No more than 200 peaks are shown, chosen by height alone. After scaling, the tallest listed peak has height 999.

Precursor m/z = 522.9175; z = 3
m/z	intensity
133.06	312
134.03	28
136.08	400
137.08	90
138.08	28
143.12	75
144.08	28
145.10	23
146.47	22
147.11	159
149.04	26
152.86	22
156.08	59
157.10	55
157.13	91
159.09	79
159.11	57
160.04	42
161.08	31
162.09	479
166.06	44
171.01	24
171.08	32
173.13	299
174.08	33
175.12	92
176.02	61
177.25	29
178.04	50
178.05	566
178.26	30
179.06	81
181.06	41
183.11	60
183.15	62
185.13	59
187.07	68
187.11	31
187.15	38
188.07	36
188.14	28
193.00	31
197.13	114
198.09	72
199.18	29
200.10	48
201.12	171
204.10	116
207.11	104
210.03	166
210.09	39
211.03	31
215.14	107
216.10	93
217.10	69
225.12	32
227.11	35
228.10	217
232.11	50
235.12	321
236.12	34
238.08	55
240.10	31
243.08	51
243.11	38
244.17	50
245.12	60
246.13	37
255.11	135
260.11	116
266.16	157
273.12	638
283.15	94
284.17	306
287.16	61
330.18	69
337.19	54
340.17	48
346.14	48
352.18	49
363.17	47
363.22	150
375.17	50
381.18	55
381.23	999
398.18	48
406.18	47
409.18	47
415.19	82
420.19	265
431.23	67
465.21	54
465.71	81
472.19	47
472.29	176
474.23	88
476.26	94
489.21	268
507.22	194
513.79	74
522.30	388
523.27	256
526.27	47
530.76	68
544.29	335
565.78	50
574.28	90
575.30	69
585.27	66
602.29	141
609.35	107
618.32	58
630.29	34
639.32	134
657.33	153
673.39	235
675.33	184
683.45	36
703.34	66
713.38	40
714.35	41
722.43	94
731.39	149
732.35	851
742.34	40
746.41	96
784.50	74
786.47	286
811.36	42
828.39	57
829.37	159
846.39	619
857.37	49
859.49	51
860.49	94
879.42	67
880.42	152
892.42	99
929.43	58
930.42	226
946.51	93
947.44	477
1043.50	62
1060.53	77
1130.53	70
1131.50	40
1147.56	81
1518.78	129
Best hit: [+57.0215]-SQFSLTNGMYPHK [moderate, 75%]; alternatively another sequence or form [very weak, 25%]
Identified fragments:
- y(1), 147.11
- y(2), 284.17
- y(3), 381.23
- y(4), 544.29
- y(5), 675.33
- y(6), 732.35
- y(7), 846.39
- y(8), 947.44
- y(8)^2+, 474.23
- y(9), 1060.53
- y(9)^2+, 530.76
- y(10), 1147.56
- y(10)^2+, 574.28
- b(2), 273.12
- b(3), 420.19
- b(4), 507.22
- b(8), 892.42
- y(2)-H2O, 266.16
- y(3)-H2O, 363.22
- y(7)-NH3, 829.37
- y(7)-NH3^2+, 415.19
- y(8)-H2O, 929.43
- y(8)-NH3, 930.42
- y(8)-H2O^2+, 465.21
- y(8)-NH3^2+, 465.71
- y(9)-NH3, 1043.50
- y(10)-NH3, 1130.53
- y(10)-NH3^2+, 565.78
- b(2)-H2O, 255.11
- b(4)-H2O, 489.21
- b(5)-H2O, 602.29
- b(6)-H2O, 703.34
- a(2), 245.12
- int SL-CO, 173.13
- int SL-H2O, 183.11
- int LT-CO, 187.15
- int LT-H2O, 197.13
- int TN-H2O, 198.09
- int SL, 201.12
- int LT, 215.14
- int TN, 216.10
- int PH, 235.12
- int QFS, 363.17
- int YPH, 398.18
- imm. Y, 136.08
- imm. Y isotope, 137.08
- int PH isotope, 236.12

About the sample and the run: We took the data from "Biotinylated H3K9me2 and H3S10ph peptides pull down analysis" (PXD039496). The biological material was derived from Mus musculus. Mouse spermatogonial stem cells were differentiated in vitro for 48 h by co-culture with testicular somatic cells, and lysates were used for pull-down with biotinylated histone H3 peptides. Unmodified H3, H3K9me2 and H3S10ph peptide baits (three replicates each) were compared to identify modification-specific binding proteins. Sample details: strain: EGFP-SSC cell line; material: spermatogonial stem cell lysate; treatment: H3S10ph peptide bait; time: 48 h differentiation co-culture; extract: biotin-streptavidin peptide pull-down, on-bead digest. The protease here was trypsin. The peptides were measured on Orbitrap Fusion Lumos. Peaks come from MaxQuant's processed lists, in which most multiply charged fragments are given as 1+.